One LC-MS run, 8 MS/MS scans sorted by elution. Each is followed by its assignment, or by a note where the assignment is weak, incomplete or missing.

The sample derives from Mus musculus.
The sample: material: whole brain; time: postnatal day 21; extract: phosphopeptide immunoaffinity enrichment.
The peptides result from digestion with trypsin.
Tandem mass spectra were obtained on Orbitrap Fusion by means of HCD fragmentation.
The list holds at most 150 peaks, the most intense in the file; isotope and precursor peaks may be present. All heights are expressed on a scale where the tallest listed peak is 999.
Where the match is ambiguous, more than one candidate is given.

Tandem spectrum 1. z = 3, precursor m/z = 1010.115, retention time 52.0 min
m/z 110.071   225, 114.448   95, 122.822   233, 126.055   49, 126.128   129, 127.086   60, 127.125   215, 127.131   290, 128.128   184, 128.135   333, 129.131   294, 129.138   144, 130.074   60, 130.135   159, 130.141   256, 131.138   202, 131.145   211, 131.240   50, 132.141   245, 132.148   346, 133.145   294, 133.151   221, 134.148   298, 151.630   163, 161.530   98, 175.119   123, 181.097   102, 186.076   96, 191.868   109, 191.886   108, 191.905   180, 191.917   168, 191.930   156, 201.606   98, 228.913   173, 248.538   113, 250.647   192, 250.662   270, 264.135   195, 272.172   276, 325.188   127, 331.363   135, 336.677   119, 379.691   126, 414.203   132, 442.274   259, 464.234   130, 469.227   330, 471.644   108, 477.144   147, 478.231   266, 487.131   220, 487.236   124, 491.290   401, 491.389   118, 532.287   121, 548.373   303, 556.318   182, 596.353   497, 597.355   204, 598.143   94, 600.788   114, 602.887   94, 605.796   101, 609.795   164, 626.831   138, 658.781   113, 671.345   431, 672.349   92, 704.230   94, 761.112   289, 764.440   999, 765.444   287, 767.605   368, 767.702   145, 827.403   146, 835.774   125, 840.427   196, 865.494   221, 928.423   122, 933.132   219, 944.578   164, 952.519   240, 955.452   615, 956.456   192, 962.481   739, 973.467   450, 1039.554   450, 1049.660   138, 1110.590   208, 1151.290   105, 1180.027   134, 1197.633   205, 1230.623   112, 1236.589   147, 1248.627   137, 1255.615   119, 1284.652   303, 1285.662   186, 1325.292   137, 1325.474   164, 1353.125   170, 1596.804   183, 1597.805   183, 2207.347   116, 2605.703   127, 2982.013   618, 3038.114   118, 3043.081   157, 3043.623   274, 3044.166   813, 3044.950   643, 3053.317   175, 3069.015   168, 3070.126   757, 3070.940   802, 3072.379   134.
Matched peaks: y1 (175.119); y2 (272.172); y5 (596.353); y7 (764.440); y8 (865.494); y9 (952.519); y10 (1039.554); y11 (1110.590); y12 (1197.633); y13 (1284.652); y16 (1596.804); b2 (556.318); b3 (671.345); b4++ (379.691); b6 (973.467); b6++ (487.236); y17-H3PO4++ (840.427); b5-H2O (827.403); b5-H2O++ (414.203); b6-H2O (955.452); b6-H2O++ (478.231); int(PNL) (325.188); H immonium (110.071); reporter ion (126.128); reporter ion (127.125); reporter ion (127.131); reporter ion (128.128); reporter ion (128.135); reporter ion (129.131); reporter ion (129.138); reporter ion (130.135); reporter ion (130.141); reporter ion (131.138); reporter ion (131.145); reporter ion (132.141); reporter ion (132.148); reporter ion (133.145); reporter ion (133.151); reporter ion (134.148); y5 M+1 (597.355); b3 M+1 (672.349); y7 M+1 (765.444); b6-H2O M+1 (956.456); y13 M+1 (1285.662); y16 M+1 (1597.805)
Best candidate: [+304.2071]-NHDSSQPT[+79.9663]T[+79.9663]PSQSSASSTPAPNLPR - toss-up, 50%; [+304.2071]-NHDSS[+79.9663]QPTT[+79.9663]PSQSSASSTPAPNLPR - toss-up, 40%
Positional isomers that this scan does not fully resolve.
Organism: Mus musculus

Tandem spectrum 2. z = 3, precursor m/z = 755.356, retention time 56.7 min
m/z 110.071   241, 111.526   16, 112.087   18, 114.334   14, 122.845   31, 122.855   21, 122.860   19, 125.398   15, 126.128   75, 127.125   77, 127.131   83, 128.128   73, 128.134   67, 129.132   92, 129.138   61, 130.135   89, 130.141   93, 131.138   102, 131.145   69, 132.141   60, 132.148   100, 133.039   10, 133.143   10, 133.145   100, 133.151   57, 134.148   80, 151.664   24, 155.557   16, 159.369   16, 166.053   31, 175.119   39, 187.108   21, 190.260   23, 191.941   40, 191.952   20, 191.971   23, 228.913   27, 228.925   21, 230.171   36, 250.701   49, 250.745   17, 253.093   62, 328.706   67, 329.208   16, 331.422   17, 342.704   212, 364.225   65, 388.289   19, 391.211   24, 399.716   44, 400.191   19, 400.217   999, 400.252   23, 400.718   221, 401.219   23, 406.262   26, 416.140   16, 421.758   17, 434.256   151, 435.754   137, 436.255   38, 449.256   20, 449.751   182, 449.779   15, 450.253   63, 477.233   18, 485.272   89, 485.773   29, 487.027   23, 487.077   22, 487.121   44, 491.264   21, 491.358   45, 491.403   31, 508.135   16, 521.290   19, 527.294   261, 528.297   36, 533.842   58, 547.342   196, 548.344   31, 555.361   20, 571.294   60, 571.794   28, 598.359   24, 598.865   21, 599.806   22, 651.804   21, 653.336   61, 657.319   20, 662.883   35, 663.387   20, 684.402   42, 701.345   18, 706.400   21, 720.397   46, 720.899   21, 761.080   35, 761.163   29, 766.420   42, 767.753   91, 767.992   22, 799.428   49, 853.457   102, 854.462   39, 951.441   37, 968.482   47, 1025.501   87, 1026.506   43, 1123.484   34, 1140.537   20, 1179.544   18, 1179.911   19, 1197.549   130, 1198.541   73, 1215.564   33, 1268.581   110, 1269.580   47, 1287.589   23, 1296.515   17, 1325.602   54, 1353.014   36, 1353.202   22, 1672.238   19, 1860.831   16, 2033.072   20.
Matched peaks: y1 (175.119); y5 (527.294); y11 (1123.484); b1 (434.256); b2 (547.342); b3 (684.402); b3++ (342.704); b4 (799.428); b4++ (400.217); b5++ (449.751); b6++ (485.272); b8++ (571.294); b9++ (599.806); b10++ (657.319); y7-H3PO4 (653.336); y8-H3PO4 (766.420); y9-H3PO4 (853.457); y10-H3PO4 (968.482); y11-H3PO4 (1025.501); y12-H3PO4 (1140.537); y13-H3PO4 (1197.549); y14-H3PO4 (1268.581); b4-H2O++ (391.211); a1 (406.262); int(HD) (253.093); H immonium (110.071); R-NH3 immonium (112.087); reporter ion (126.128); reporter ion (127.125); reporter ion (127.131); reporter ion (128.128); reporter ion (128.134); reporter ion (129.132); reporter ion (129.138); reporter ion (130.135); reporter ion (130.141); reporter ion (131.138); reporter ion (131.145); reporter ion (132.141); reporter ion (132.148); reporter ion (133.143); reporter ion (133.145); reporter ion (133.151); reporter ion (134.148); b4++ M+1 (400.718); b4++ M+2 (401.219); b5++ M+1 (450.253); b6++ M+1 (485.773); y5 M+1 (528.297); b2 M+1 (548.344); b8++ M+1 (571.794); y9-H3PO4 M+1 (854.462); y11-H3PO4 M+1 (1026.506); y14-H3PO4 M+1 (1269.580)
Best candidate: [+304.2071]-EIHDVAGDGDSLGS[+79.9663]PGPTR - near certain, 99%
Bonds covered: 11 of 18 | Organism: Mus musculus | Residues whose order the peaks leave open: G7-D8, S11-S14, P15-T18

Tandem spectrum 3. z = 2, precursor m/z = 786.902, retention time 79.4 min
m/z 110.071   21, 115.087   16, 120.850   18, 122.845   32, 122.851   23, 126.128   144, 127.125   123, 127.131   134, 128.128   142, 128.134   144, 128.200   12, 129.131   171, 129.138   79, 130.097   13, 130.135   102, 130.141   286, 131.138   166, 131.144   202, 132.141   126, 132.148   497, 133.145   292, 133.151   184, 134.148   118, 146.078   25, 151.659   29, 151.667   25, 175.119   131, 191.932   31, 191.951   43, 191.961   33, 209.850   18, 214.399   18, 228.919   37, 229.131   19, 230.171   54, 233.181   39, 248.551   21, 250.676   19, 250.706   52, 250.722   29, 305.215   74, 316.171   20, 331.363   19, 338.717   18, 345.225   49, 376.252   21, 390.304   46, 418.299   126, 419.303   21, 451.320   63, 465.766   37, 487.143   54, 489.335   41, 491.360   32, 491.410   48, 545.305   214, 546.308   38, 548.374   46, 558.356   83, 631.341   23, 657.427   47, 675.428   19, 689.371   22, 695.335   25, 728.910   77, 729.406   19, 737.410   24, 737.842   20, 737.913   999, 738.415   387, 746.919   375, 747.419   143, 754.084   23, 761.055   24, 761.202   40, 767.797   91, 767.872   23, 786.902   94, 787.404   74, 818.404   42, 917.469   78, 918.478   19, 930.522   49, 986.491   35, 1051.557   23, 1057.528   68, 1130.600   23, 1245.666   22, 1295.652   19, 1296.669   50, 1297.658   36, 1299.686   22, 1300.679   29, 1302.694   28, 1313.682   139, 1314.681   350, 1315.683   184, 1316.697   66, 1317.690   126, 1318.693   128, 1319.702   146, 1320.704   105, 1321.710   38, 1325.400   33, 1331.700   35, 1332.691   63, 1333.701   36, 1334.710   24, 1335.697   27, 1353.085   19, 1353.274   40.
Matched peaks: y1 (175.119); y3 (345.225); y5 (545.305); y8 (818.404); y9 (917.469); b1 (418.299); b2 (489.335); y2-NH3 (229.131); y10-H3PO4 (986.491); y11-H3PO4 (1057.528); b3-H3PO4 (558.356); b4-H3PO4 (657.427); b7-H3PO4 (930.522); b9-H3PO4 (1130.600); a1 (390.304); prec-H3PO4++ (737.913); prec++ (786.902); intact tag (305.215); reporter ion (126.128); reporter ion (127.125); reporter ion (127.131); reporter ion (128.128); reporter ion (128.134); reporter ion (129.131); reporter ion (129.138); reporter ion (130.135); reporter ion (130.141); reporter ion (131.138); reporter ion (131.144); reporter ion (132.141); reporter ion (132.148); reporter ion (133.145); reporter ion (133.151); reporter ion (134.148); b1 M+1 (419.303); y5 M+1 (546.308); prec-H3PO4++ M+1 (738.415); prec++ M+1 (787.404); y9 M+1 (918.478)
Best candidate: [+304.2071]-LAS[+79.9663]VSADAEVAR - near certain, 99%
Bonds covered: 7 of 11 | Organism: Mus musculus | Residues whose order the peaks leave open: S5-D7, A8-E9, V10-A11

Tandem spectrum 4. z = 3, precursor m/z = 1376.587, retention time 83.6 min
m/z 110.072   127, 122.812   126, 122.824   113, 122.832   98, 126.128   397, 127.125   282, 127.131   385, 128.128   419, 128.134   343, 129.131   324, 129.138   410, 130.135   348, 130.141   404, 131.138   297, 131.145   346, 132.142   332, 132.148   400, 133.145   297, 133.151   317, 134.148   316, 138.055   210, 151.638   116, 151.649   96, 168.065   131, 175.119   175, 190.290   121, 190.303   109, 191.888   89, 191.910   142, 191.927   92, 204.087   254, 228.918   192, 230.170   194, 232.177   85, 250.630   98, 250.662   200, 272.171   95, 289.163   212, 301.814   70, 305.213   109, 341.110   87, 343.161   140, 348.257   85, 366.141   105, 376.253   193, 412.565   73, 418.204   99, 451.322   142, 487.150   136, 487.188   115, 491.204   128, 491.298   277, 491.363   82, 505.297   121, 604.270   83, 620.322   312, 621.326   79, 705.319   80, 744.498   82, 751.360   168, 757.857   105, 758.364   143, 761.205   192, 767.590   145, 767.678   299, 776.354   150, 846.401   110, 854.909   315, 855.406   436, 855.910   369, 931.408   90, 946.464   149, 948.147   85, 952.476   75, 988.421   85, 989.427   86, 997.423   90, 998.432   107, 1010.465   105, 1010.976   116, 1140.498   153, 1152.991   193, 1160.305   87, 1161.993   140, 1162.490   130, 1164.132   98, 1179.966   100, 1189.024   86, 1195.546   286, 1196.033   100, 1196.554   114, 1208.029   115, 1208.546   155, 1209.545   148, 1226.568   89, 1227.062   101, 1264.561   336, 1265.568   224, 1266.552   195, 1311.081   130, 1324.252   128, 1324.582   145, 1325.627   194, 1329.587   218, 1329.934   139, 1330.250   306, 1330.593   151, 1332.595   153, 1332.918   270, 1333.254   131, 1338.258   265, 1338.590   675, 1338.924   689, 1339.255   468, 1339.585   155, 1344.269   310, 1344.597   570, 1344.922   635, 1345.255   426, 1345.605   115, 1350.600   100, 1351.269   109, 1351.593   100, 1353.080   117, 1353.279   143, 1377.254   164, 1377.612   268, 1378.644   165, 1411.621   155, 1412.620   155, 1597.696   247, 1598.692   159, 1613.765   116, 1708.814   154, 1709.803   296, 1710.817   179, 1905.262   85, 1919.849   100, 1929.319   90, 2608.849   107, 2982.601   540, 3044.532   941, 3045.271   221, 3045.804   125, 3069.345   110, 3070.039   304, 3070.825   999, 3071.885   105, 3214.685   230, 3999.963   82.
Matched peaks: y1 (175.119); y2 (289.163); y3 (418.204); y5 (604.270); y6 (705.319); y7 (776.354); y9 (946.464); y12 (1264.561); y14++ (757.857); y16 (1708.814); y16++ (854.909); b1 (376.253); b2 (505.297); b3 (620.322); b4 (751.360); b8 (1195.546); b10 (1411.621); b12 (1597.696); b16++ (997.423); y16-NH3++ (846.401); b16-H2O++ (988.421); a1 (348.257); H immonium (110.072); intact tag (305.213); reporter ion (126.128); reporter ion (127.125); reporter ion (127.131); reporter ion (128.128); reporter ion (128.134); reporter ion (129.131); reporter ion (129.138); reporter ion (130.135); reporter ion (130.141); reporter ion (131.138); reporter ion (131.145); reporter ion (132.142); reporter ion (132.148); reporter ion (133.145); reporter ion (133.151); reporter ion (134.148); b3 M+1 (621.326); y14++ M+1 (758.364); y16++ M+1 (855.406); y16++ M+2 (855.910); b8 M+1 (1196.554); y12 M+1 (1265.568); b10 M+1 (1412.620); b12 M+1 (1598.692); y16 M+1 (1709.803); y16 M+2 (1710.817)
Best candidate: [+304.2071]-AEDMLSEDTDADHGSDTGTS[+79.9663]PPHLGTC[+57.0215]GLATGEENR - likely, 80%

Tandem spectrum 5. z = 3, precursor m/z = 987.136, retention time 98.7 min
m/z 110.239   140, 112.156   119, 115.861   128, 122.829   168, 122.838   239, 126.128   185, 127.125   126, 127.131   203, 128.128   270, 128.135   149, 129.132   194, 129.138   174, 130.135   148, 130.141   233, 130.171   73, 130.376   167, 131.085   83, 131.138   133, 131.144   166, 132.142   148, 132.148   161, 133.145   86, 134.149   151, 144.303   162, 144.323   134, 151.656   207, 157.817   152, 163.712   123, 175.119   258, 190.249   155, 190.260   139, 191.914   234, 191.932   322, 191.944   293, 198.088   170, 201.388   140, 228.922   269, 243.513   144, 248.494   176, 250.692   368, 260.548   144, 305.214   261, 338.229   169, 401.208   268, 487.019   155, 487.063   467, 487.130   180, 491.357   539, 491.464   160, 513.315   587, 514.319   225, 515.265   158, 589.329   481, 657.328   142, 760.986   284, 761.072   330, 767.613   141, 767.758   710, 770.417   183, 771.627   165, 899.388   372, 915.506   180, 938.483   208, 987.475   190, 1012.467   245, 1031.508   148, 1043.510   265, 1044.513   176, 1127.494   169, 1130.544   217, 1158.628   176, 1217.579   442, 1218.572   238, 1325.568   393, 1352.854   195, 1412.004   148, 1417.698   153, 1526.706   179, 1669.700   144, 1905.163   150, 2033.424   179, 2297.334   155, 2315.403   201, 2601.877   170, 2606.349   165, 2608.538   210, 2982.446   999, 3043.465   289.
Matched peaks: y1 (175.119); y4 (513.315); y6 (770.417); y9 (1043.510); y10 (1130.544); y11 (1217.579); y13 (1417.698); b5 (899.388); b6 (1012.467); b7 (1127.494); b3-H3PO4 (589.329); b9-NH3 (1325.568); intact tag (305.214); reporter ion (126.128); reporter ion (127.125); reporter ion (127.131); reporter ion (128.128); reporter ion (128.135); reporter ion (129.132); reporter ion (129.138); reporter ion (130.135); reporter ion (130.141); reporter ion (131.138); reporter ion (131.144); reporter ion (132.142); reporter ion (132.148); reporter ion (133.145); reporter ion (134.149); y4 M+1 (514.319); y9 M+1 (1044.513); y11 M+1 (1218.572)
Best candidate: [+304.2071]-TNS[+79.9663]PDLDSQSLSLSSGTDQEPLQR - very likely, 85%; [+304.2071]-T[+79.9663]NSPDLDSQSLSLSSGTDQEPLQR - long shot, 5%
Positional isomers that this scan does not fully resolve.
Bonds covered: 10 of 23 | Organism: Mus musculus | Residues whose order the peaks leave open: T1-D5, S8-L11, S12-L13, G16-D18, Q19-E20, P21-Q23

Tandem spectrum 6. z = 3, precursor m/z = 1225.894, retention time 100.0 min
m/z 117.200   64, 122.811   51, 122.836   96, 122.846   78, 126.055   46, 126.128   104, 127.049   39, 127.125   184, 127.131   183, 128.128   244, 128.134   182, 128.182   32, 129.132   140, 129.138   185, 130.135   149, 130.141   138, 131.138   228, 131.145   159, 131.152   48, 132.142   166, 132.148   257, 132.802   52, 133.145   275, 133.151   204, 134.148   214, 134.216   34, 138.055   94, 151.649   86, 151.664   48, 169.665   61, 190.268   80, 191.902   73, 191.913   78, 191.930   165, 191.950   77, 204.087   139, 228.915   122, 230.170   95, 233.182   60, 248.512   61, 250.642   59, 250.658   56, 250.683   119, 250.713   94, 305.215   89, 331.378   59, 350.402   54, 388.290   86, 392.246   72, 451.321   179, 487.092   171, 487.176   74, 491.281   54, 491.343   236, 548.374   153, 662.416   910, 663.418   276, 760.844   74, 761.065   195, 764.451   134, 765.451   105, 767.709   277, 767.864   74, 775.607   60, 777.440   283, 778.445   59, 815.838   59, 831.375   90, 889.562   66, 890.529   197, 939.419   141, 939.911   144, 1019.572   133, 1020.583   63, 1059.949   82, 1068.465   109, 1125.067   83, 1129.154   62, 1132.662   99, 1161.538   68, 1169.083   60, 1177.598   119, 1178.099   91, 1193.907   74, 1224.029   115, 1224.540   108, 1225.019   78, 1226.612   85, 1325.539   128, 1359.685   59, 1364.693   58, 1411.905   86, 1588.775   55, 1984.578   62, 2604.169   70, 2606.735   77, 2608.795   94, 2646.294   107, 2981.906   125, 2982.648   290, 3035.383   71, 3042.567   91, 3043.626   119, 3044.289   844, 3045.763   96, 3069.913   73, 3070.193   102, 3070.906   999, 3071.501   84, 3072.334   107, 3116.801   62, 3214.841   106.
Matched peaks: y1 (451.321); y3 (662.416); y4 (777.440); y5 (890.529); y6 (1019.572); y7 (1132.662); b10++ (815.838); b15++ (1059.949); b7-H3PO4 (1161.538); b11-H3PO4++ (831.375); intact tag (305.215); reporter ion (126.128); reporter ion (127.125); reporter ion (127.131); reporter ion (128.128); reporter ion (128.134); reporter ion (129.132); reporter ion (129.138); reporter ion (130.135); reporter ion (130.141); reporter ion (131.138); reporter ion (131.145); reporter ion (131.152); reporter ion (132.142); reporter ion (132.148); reporter ion (133.145); reporter ion (133.151); reporter ion (134.148); y3 M+1 (663.418); y4 M+1 (778.445); y6 M+1 (1020.583)
Best candidate: [+304.2071]-EREES[+79.9663]EDELEETNGSNPVDIEIDPNK[+304.2071] - likely, 80%

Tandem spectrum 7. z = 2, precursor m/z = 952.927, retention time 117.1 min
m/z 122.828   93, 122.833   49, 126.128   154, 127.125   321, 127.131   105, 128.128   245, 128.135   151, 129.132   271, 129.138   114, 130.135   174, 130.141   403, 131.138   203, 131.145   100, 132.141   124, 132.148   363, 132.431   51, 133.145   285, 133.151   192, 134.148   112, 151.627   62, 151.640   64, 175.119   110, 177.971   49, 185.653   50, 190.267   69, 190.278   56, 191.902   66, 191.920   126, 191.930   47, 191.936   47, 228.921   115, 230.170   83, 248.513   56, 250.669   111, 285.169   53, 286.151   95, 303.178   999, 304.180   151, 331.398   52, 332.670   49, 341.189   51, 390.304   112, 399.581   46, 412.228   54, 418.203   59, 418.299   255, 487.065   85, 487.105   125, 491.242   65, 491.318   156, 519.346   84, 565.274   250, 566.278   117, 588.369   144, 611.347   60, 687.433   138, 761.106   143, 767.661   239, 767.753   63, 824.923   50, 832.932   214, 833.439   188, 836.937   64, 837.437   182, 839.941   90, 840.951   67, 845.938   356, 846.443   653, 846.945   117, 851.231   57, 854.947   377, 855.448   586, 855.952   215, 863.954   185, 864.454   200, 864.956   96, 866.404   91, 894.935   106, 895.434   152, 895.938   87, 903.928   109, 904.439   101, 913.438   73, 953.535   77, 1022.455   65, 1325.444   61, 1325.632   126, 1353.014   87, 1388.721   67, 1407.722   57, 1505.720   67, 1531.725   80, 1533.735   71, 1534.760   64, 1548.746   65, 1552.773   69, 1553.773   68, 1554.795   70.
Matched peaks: y1 (175.119); y2 (303.178); y3 (418.203); y4 (565.274); y7 (866.404); b1 (418.299); b2 (519.346); y2-H2O (285.169); y2-NH3 (286.151); y9-H3PO4 (1022.455); b3-H3PO4 (588.369); b4-H3PO4 (687.433); a1 (390.304); prec-H3PO4++ (903.928); reporter ion (126.128); reporter ion (127.125); reporter ion (127.131); reporter ion (128.128); reporter ion (128.135); reporter ion (129.132); reporter ion (129.138); reporter ion (130.135); reporter ion (130.141); reporter ion (131.138); reporter ion (131.145); reporter ion (132.141); reporter ion (132.148); reporter ion (133.145); reporter ion (133.151); reporter ion (134.148); y2 M+1 (304.180); y4 M+1 (566.278)
Best candidate: [+304.2071]-LTS[+79.9663]VSS[+79.9663]SVDFDQR - toss-up, 55%; [+304.2071]-LTS[+79.9663]VS[+79.9663]SSVDFDQR - long shot, 35%; [+304.2071]-LTS[+79.9663]VSSS[+79.9663]VDFDQR - long shot, 5%
Positional isomers that this scan does not fully resolve.
Organism: Mus musculus

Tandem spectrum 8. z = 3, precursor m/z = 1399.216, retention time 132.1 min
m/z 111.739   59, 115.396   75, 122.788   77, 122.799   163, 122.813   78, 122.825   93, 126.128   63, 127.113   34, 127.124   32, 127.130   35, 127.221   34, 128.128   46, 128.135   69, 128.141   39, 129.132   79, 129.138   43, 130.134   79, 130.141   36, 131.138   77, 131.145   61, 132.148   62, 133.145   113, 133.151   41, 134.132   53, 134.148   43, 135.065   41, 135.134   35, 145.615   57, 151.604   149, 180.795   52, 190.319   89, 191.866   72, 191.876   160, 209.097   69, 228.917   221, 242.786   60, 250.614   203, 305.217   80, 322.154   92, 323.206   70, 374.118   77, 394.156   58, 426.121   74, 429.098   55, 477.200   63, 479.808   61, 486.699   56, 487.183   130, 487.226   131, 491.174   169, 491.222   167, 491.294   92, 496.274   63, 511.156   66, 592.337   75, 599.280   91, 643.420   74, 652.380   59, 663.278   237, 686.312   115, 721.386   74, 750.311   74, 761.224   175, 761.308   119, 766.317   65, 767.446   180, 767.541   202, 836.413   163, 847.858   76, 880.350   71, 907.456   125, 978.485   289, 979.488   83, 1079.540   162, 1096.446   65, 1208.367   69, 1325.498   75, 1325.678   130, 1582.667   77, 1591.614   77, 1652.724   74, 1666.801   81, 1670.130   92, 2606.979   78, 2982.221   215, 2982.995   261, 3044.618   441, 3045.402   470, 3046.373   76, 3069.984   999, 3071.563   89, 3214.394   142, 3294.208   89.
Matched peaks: y2 (322.154); y5 (663.278); y6 (750.311); y11 (1325.498); b1 (491.294); b2 (592.337); b3 (721.386); b4 (836.413); b5 (907.456); b6 (978.485); b7 (1079.540); b12 (1652.724); y5-CH4SO (599.280); y6-CH4SO (686.312); y13-H3PO4++ (761.308); intact tag (305.217); reporter ion (126.128); reporter ion (127.124); reporter ion (127.130); reporter ion (128.128); reporter ion (128.135); reporter ion (128.141); reporter ion (129.132); reporter ion (129.138); reporter ion (130.134); reporter ion (130.141); reporter ion (131.138); reporter ion (131.145); reporter ion (132.148); reporter ion (133.145); reporter ion (133.151); reporter ion (134.148); b6 M+1 (979.488)
Best candidate: [+304.2071]-WTEDAATEDEEATAGLSC[+57.0215]PAS[+79.9663]LT[+79.9663]DSEDESPEDM[+15.9949]R - long shot, 30%; [+304.2071]-WTEDAATEDEEATAGLS[+79.9663]C[+57.0215]PASLT[+79.9663]DSEDESPEDM[+15.9949]R - long shot, 15%; [+304.2071]-WTEDAATEDEEATAGLS[+79.9663]C[+57.0215]PAS[+79.9663]LTDSEDESPEDM[+15.9949]R - long shot, 10%; [+304.2071]-WTEDAATEDEEAT[+79.9663]AGLSC[+57.0215]PASLT[+79.9663]DSEDESPEDM[+15.9949]R - long shot, 5%
Positional isomers that this scan does not fully resolve.